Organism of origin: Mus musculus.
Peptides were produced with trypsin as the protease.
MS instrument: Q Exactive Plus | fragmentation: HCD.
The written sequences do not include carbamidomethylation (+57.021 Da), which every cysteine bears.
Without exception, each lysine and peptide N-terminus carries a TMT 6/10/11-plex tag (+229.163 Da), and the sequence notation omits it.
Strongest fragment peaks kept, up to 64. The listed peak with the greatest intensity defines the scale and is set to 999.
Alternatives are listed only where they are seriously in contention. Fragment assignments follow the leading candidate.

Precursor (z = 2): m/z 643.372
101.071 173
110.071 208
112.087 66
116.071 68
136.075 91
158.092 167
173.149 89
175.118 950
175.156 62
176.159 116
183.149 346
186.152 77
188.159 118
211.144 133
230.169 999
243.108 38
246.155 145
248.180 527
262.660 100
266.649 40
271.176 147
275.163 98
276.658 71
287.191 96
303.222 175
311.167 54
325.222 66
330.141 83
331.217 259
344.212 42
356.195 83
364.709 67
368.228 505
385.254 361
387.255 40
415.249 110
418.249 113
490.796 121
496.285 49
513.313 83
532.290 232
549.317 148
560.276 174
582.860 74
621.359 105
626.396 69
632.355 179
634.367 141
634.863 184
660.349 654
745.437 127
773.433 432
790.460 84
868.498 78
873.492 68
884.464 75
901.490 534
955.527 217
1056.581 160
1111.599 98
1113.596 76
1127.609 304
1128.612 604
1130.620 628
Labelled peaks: 175.118 = y1; 385.254 = y3; 513.313 = y4; 626.396 = y5; 868.498 = y7; 955.527 = y8; 331.217 = b1; 418.249 = b2; 532.290 = b3; 660.349 = b4; 773.433 = b5; 901.490 = b6; 158.092 = y1-NH3; 271.176 = y2-NH3; 368.228 = y3-NH3; 496.285 = y4-NH3; 884.464 = b6-NH3; 303.222 = a1; 632.355 = a4; 745.437 = a5; 873.492 = a6; 634.367 = precursor-H2O++; 634.863 = precursor-NH3++; 183.149 = int. PI-CO; 211.144 = int. PI; 243.108 = int. NQ; 330.141 = int. SNQ; 101.071 = imm(Q); 112.087 = imm(R-NH3); 230.169 = tag ion
Suggested sequence: TSNQLQPIR
Chance of being right: 0.99
PTMs: only the fixed ones
Formula: C52[13C]4H97N16[15N]O17
Monoisotopic mass: 1284.7353 Da
Backbone bonds with an ion: 7 of 8
Protein: Flap endonuclease GEN homolog 1 (Gen1, Q8BMI4)
Position in protein: 392-400
Taxon: Mus musculus
Precursor neutral mass: 1284.729 Da
Residues whose order the peaks leave open: P7-I8